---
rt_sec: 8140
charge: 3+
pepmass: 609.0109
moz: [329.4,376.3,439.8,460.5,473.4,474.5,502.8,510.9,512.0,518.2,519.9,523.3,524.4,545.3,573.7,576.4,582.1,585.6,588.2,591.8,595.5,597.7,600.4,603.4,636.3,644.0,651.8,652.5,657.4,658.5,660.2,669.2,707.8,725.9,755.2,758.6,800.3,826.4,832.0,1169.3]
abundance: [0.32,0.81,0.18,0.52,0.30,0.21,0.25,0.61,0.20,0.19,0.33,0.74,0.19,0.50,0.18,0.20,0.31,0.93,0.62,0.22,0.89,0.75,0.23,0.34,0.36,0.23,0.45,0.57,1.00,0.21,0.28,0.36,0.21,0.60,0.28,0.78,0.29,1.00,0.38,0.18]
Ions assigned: {"376.3": "y1 +K(+229.16)", "523.3": "y2 +M(+15.99)", "636.3": "y3 +L", "439.8": "y5++ +NQ", "800.3": "b5", "595.5": "b8++ +FNQ", "651.8": "b9++ +L", "725.9": "b10++ +M(+15.99)", "603.4": "precursor-H2O+++", "524.4": "y2 iso1"}
Leading candidate: (+229.16)-LTPQMFNQLM(+15.99)K(+229.16)
Posterior probability: 0.99
Not ruled out: -
Theoretical neutral mass: 1824.0043 Da; Intensity explained: 28%; Bonds covered: 5 of 10; Source protein: Eukaryotic translation initiation factor 4 gamma 3 (EIF4G3, O43432); Protein positions: 765-775; Order not shown by the fragments: L1-M5, N7-Q8

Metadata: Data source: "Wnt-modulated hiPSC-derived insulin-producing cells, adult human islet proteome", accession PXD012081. The sample was taken from Homo sapiens. Conditions of this sample: run type: fraction series; material: hiPSC-derived pancreatic endocrine cells and adult pancreatic islets (mixed in TMT pool); extract: basic pH reversed-phase peptide fraction. Proteins were digested with trypsin. MS2 spectra: CID, acquired on Orbitrap Fusion. MS2 resolution: low (0.5 m/z tolerance).